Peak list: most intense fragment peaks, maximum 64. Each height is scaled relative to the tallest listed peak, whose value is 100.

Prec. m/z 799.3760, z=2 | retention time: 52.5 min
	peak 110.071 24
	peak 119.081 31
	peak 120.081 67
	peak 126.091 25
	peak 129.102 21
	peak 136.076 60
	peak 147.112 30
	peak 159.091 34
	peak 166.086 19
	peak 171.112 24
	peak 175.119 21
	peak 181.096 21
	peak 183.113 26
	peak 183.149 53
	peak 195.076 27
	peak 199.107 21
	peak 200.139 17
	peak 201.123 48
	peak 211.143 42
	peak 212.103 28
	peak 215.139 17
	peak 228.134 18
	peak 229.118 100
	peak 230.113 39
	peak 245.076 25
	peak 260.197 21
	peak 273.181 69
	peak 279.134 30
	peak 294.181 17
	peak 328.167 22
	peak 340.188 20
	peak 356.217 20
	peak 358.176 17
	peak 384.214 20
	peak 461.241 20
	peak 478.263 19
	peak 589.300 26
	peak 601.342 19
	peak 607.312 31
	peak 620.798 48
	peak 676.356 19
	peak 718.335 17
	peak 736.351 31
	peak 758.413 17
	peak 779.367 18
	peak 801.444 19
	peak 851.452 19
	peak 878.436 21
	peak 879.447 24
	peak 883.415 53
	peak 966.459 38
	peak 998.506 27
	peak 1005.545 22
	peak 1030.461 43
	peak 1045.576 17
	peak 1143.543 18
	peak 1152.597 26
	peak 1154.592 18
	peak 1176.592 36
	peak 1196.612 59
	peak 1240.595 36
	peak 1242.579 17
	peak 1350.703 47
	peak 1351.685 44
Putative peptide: IDEPLM[Oxidation]FEEW[Dioxidation]IK (very likely)
Chemical formula: C73H108N14O24S | Calculated monoisotopic mass: 1596.7382 Da | Intensity explained: 40% | Bonds covered: 10 of 11 | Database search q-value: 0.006
Peaks accounted for:
- 229.118: b2
- 120.081: Imm-F
- 883.415: y6
- 201.123: a2
- 620.798: y9++
- 1030.461: y7
- 966.459: y7-CH4SO
- 1176.592: y9-CH4SO
- 1240.595: y9
- 159.091: Imm-W
- 607.312: y4
- 736.351: y5
- 147.112: y1
- 589.300: y4-H2O
- 260.197: y2
- 129.102: y1-H2O
- 461.241: y3-NH3
- 340.188: internal-EPL
- 478.263: y3
- 1143.543: y8
- 358.176: internal-PLM[Oxidation]
- 718.335: y5-H2O

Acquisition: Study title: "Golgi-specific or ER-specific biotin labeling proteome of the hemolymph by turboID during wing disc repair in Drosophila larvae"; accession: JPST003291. This one is from Drosophila melanogaster. Recorded for this sample: material: larval hemolymph; genotype: fat body Mgat2-V5-TurboID (Golgi-targeted); treatment: wing disc ablation. The digest was prepared with trypsin. Fragment spectra were generated by HCD and measured on Q Exactive.